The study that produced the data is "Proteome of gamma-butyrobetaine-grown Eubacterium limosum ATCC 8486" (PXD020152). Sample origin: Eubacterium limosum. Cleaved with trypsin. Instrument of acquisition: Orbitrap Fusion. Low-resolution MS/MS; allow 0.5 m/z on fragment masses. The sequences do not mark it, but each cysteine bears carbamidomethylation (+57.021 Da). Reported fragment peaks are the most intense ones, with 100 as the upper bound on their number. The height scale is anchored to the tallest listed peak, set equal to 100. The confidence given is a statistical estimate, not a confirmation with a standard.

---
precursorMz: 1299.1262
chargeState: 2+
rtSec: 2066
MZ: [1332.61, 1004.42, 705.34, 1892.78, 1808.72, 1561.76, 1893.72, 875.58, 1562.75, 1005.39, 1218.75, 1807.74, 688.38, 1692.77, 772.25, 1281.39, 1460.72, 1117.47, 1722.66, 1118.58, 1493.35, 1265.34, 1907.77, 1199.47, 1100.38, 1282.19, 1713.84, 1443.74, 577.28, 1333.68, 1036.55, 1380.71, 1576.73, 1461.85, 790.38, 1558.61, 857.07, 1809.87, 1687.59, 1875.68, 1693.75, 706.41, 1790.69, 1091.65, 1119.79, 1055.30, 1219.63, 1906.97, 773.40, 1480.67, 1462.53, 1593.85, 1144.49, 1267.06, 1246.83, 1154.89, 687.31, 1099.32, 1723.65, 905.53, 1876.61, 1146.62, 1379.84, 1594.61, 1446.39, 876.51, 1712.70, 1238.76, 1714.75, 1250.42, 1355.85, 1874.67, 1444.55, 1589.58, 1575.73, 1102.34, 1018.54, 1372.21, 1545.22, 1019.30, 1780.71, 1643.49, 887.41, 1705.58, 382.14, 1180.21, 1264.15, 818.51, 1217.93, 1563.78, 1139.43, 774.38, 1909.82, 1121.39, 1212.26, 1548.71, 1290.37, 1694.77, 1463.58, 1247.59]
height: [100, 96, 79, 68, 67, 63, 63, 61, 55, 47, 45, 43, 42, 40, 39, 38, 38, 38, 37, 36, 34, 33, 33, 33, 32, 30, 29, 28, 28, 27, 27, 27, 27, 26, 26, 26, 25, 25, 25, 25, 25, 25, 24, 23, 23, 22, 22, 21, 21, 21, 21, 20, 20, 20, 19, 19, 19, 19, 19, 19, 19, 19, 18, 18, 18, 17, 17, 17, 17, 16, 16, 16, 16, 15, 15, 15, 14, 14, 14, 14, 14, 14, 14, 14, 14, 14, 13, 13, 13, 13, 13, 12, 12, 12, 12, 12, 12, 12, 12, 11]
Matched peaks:
577.28,y5
705.34,y6 +Q
818.51,y7 +I
875.58,y8 +G
1004.42,y9 +E
1117.47,y10 +I
1218.75,y11 +T
1332.61,y12 +N
1460.72,y13 +Q
1561.76,y14 +T
1692.77,y15 +M
1807.74,y16 +D
1906.97,y17 +V
1199.47,y21^2
790.38,b7
1265.34,b11
1480.67,b13 +NT
1722.66,b15 +IE
1892.78,b17 +GI
687.31,y6-H2O
382.14,b4-H2O
772.25,b7-H2O
887.41,b8-H2O
1462.53,b13-H2O
1575.73,b14-H2O
1705.58,b15-NH3
1875.68,b17-NH3
706.41,y6 isotope
773.40,b7-H2O isotope
876.51,y8 isotope
1005.39,y9 isotope
1219.63,y11 isotope
1333.68,y12 isotope
1461.85,y13 isotope
1562.75,y14 isotope
1693.75,y15 isotope
1723.65,b15 isotope
1876.61,b17-NH3 isotope
1893.72,b17 isotope
Potential peptides:
#1 EAAQYQVDMTQNTIEGIQTEISK (confidence 99%)
Calculated mass: 2596.2327 Da | Matched intensity: 53% | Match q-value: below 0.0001 | Order not fixed by the main ion series: E1-A2, A3-Q6, T19-K23